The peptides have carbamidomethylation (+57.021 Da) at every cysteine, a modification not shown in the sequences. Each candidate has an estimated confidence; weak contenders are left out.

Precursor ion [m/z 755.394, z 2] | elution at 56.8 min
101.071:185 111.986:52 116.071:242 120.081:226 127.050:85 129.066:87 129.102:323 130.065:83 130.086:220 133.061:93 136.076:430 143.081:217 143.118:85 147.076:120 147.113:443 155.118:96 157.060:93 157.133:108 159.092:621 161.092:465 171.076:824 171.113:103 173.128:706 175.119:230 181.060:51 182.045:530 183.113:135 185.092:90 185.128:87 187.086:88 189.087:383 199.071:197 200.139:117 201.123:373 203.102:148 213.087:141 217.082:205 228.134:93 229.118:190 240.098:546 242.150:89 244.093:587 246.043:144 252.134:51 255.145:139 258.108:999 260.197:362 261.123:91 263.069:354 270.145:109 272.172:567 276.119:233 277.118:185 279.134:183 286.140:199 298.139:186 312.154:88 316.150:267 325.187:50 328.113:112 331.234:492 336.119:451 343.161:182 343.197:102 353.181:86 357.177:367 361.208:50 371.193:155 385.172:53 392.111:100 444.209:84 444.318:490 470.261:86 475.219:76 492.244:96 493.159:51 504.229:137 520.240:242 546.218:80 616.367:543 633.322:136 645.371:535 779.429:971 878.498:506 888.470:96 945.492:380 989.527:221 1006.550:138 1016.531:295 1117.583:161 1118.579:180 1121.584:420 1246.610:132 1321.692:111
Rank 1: TSSLDQVYGDLALK
Reliability: 99%
Explained intensity: 47% | Bonds covered: 11 of 13 | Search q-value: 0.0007 | Source protein: Photosystem II extrinsic protein O (psbO, P11472) | Neutral mass: 1508.773 Da
Annotation:
- imm. Q, 101.071
- y1-H2O, 129.102
- y1-NH3, 130.086
- imm. Y, 136.076
- y1, 147.113
- a2, 161.092
- b2-H2O, 171.076
- b2, 189.087
- b3-H2O, 258.108
- y2, 260.197
- b3, 276.119
- int. GDL, 286.140
- int. SLD-H2O, 298.139
- int. SLD, 316.150
- y3, 331.234
- int. YGD, 336.119
- int. DQV, 343.161
- int. LDQ, 357.177
- b4-H2O, 371.193
- int. SLDQ, 444.209
- y4, 444.318
- b5, 504.229
- y6, 616.367
- y7, 779.429
- y8, 878.498
- y9-NH3, 989.527
- y9, 1006.550
- y10, 1121.584
- y12, 1321.692

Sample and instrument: The biological source of the sample is Synechococcus elongatus PCC 7942 = FACHB-805. The sample: strain: PCC 7942; material: isolated thylakoid membranes; genotype: wild type; medium: BG11; treatment: growth light (40 µmol photons m-2 s-1); time: 14 days. The protease here was trypsin. The peptides were measured on Q Exactive.